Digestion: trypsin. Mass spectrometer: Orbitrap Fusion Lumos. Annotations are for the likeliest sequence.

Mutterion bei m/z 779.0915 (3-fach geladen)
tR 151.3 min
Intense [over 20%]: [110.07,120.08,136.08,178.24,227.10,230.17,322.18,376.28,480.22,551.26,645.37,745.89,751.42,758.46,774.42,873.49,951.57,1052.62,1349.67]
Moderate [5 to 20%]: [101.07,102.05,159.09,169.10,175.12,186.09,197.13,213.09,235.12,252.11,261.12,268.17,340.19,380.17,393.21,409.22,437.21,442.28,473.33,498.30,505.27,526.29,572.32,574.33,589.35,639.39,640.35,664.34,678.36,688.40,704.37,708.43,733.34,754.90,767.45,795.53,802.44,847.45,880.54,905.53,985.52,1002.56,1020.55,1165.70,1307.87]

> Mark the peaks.
y7 = 774.42; b6 = 758.46; y8 = 873.49; imm. F = 120.08; b5 = 645.37; b12 = 1349.67; y4 = 442.28; y1 = 175.12; b7 = 905.53; y5 = 589.35; b8 = 1020.55; internal-PAV = 268.17; b4 = 498.30; imm. Q = 101.07; y5-NH3 = 572.32

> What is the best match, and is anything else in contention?
RDILFLFDGSANLVGQFPAVR
Probability: 0.99